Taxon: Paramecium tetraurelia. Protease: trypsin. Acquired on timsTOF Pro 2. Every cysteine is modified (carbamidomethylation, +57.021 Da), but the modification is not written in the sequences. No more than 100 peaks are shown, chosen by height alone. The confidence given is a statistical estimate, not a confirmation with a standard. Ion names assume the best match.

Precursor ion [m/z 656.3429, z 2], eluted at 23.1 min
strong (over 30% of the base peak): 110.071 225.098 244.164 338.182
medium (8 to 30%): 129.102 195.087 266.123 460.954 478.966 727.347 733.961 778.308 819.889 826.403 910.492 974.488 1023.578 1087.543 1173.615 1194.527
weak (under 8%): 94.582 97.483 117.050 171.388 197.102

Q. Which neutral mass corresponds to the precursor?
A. By the relation M = (m/z − 1.00728) × 2, M is 1310.671 Da.

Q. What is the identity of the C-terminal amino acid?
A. Lysine (K)

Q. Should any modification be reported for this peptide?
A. Yes, it bears oxidation on M5.

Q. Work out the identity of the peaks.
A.
244.16,y2
974.49,y8
225.10,b2
338.18,b3
727.35,b6
826.40,b7
129.10,y1-H2O
910.49,y8-CH4SO
1023.58,y9-CH4SO
197.10,a2
110.07,H immonium

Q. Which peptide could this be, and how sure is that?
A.
1. SHIEM(+15.99)LVNQPK | 0.95

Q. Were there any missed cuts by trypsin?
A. None were missed.

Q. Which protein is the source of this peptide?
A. PiggyBac transposable element-derived protein domain-containing protein (GSPATT00016299001, A0DEK6), residues 914 to 924.